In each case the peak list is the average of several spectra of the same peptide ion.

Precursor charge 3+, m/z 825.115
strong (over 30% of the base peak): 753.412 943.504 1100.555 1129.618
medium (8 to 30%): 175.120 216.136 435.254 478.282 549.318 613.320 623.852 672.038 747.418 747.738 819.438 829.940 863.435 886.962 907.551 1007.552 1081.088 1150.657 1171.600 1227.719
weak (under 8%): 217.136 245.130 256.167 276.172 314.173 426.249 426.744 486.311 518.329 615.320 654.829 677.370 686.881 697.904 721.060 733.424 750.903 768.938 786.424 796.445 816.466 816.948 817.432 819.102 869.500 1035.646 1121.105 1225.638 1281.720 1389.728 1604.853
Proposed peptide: SKPFKLNSAFKPSGDQPEAIRR (high)
PTMs: none
Molecular formula: C110H177N33O32
Intensity explained: 60%
Order not shown by the fragments: S1-K2, P12-D15, Q16-R21
What each peak is:
y1 +R 175.120
y7 869.500
y7^2+ 435.254
y11 1225.638
y11^2+ 613.320
y12^2+ +K 677.370
y13^2+ +F 750.903
y14^2+ +A 786.424
y15^2+ +S 829.940
y16^2+ +N 886.962
y17^2+ +L 943.504
y18^2+ +K 1007.552
y19^2+ +F 1081.088
y19^3+ 721.060
y20^2+ +P 1129.618
y20^3+ 753.412
b2 +SK 216.136
b15 1604.853
y7-H2O^2+ 426.249
y7-NH3^2+ 426.744
y20-NH3^2+ 1121.105
p-NH3^3+ 819.438
internal PF-CO 217.136
internal PF 245.130
internal FK 276.172
internal EAI 314.173
internal PFKL 486.311

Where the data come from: Sample from Escherichia coli. Fragmentation | HCD.